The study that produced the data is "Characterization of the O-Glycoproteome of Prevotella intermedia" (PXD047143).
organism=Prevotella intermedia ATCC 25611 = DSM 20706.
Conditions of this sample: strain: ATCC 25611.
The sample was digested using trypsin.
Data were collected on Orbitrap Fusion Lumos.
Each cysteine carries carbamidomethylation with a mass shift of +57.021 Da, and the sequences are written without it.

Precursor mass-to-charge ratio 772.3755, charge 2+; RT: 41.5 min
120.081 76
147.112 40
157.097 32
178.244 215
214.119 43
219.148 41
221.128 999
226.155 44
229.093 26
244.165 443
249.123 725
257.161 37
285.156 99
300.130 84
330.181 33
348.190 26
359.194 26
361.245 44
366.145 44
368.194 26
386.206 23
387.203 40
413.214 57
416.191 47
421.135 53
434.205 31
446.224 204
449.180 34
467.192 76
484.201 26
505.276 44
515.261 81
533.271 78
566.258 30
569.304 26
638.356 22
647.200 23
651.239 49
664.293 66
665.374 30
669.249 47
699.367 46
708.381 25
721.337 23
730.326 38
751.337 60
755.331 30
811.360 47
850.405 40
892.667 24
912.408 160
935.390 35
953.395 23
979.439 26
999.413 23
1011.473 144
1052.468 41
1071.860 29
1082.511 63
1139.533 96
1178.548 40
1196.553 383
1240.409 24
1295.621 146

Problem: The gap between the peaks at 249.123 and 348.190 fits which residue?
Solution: A residue mass of 99.068, that of valine (V), matches the observed gap of 99.067.

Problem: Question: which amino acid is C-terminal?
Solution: Lysine, i.e. K.

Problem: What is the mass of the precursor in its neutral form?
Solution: The value is 1542.736 Da, the product of (m/z − 1.00728) and 2.

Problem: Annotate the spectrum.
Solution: 147.112: y1, 244.165: y2, 359.194: y3, 446.224: y4, 664.293: y5, 811.360: y6, 912.408: y7, 1011.473: y8, 1082.511: y9, 1139.533: y10, 1196.553: y11, 1295.621: y12, 249.123: b2, 348.190: b3, 533.271: b6, 226.155: y2-H2O, 1178.548: y11-H2O, 330.181: b3-H2O, 387.203: b4-H2O, 515.261: b6-H2O, 221.128: a2, 505.276: a6, 157.097: int. VG, 214.119: int. VGG, 285.156: int. VGGA, 366.145: int. FW(diox), 421.135: int. W(diox)SD, 449.180: int. TFW(diox)-H2O, 467.192: int. TFW(diox), 566.258: int. VTFW(diox), 120.081: imm F

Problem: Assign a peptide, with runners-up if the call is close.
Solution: TFVGGAVTFW(diox)SDPK - highly likely

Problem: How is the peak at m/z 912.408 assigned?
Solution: m/z 912.408 is labelled y7, which refers to the last 7 residues (TFWSDPK), charge 1+.